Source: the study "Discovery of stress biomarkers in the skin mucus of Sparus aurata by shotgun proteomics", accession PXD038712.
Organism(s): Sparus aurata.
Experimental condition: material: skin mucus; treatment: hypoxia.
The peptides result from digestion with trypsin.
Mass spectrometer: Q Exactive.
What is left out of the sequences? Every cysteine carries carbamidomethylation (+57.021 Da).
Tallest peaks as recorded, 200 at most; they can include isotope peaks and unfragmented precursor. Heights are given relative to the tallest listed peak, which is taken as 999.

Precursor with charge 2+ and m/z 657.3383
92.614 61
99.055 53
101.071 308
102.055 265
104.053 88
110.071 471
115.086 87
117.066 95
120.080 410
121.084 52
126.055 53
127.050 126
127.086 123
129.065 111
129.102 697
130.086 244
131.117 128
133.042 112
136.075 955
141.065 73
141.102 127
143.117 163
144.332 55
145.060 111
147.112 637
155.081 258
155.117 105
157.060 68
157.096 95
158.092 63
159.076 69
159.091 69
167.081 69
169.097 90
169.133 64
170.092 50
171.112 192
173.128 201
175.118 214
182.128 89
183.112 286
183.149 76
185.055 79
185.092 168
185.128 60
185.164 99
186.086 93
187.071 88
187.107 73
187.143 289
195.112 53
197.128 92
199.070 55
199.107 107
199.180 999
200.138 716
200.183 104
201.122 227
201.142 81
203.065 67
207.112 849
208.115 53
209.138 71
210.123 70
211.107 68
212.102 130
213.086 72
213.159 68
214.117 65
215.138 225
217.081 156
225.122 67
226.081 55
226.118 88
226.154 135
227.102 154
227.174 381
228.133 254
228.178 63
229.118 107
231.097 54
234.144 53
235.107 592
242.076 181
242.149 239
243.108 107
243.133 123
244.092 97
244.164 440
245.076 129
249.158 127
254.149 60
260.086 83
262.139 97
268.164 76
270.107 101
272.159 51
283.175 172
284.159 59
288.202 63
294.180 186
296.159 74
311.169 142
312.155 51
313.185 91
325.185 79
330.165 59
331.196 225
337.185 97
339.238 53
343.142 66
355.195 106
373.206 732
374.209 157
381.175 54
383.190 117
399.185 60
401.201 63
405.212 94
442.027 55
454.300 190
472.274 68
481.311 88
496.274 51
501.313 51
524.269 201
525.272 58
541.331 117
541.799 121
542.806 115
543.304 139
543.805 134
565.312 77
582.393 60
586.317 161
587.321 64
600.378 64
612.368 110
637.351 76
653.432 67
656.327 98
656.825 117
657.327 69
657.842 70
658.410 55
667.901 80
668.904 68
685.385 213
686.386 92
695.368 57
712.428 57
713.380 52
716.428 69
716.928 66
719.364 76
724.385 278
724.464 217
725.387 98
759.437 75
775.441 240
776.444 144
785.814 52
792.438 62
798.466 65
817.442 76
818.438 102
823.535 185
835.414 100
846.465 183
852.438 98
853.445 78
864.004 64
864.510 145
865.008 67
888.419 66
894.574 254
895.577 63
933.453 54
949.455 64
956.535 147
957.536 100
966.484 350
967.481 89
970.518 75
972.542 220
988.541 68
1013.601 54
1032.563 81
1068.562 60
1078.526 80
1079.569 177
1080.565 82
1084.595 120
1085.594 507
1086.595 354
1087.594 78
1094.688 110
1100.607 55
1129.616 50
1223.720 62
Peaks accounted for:
147.112 y1
294.180 y2
524.269 y4
637.351 y5
724.385 y6
852.438 y7
966.484 y8
1079.569 y9
235.107 b2
129.102 y1-H2O
130.086 y1-NH3
405.212 y3-H2O
835.414 y7-NH3
949.455 y8-NH3
207.112 a2
101.071 immonium Q
102.055 immonium E
120.080 immonium F
136.075 immonium Y
121.084 immonium F+i
208.115 a2+i
525.272 y4+i
725.387 y6+i
853.445 y7+i
967.481 y8+i
1080.565 y9+i
Best hit: AYLNQSITEFK, 0.99
Modified residues: none
Formula: C60H92N14O19
Mass error: -3.2 ppm
Explained intensity: 25%
Bonds covered: 8 of 10
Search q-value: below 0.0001
Protein: Ubiquitin carboxyl-terminal hydrolase 47 (USP47, A0A671XKR2)
Location: 737-747
Taxon: Sparus aurata
Order not fixed by the main ion series: A1-Y2, T8-E9
Likely interfering peptide: GSDECSIESIAVAAKPIPK (3+), giving b2 145.060, y2 244.164, b3 260.086, y4 454.300, y5 582.393, y6 653.432, y7 724.464, y8 823.535, y9 894.574, y11 1094.688